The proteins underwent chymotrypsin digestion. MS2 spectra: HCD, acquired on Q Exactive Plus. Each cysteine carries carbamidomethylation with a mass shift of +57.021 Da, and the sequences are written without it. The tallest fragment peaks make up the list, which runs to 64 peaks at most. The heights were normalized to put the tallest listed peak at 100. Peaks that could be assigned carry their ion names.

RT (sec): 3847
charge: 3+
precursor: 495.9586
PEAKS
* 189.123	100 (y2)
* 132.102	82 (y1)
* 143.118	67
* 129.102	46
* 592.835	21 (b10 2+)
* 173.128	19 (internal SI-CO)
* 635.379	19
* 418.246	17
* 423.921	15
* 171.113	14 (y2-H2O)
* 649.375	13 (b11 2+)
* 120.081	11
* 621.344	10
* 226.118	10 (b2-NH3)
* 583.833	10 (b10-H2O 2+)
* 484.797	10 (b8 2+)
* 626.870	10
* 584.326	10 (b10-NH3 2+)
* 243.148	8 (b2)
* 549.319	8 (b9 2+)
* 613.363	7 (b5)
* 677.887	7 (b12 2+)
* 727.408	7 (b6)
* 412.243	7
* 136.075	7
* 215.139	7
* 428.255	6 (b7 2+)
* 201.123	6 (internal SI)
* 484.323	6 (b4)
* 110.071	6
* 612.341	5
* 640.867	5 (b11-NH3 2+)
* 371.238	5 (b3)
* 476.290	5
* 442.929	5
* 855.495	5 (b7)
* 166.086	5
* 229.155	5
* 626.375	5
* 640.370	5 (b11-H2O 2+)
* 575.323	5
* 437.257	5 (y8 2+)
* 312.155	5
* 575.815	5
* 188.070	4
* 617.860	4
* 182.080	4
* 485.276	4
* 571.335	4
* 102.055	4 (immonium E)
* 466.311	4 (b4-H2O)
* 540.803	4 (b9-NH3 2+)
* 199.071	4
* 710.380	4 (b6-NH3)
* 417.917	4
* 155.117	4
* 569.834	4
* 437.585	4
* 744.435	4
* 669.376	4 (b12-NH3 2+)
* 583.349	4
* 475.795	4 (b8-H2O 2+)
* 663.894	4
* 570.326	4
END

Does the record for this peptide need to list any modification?
No, none.

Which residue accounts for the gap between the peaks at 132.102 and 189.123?
Observed difference: 57.021. Matching residue: glycine (G). Residue mass: 57.021.

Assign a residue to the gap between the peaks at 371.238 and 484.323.
The gap comes to 113.085. The residue that fits is leucine or isoleucine (L/I), residue mass 113.084.

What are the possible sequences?
KNKIENKIESIGL
Estimated probability: 0.99

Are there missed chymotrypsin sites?
None.

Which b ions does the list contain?
b2, b3, b4, b5, b6, b7, b8, b9, b10, b11 and b12.

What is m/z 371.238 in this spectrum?
Assignment for m/z 371.238: b3, i.e. the first 3 residues (KNK), charge 1+.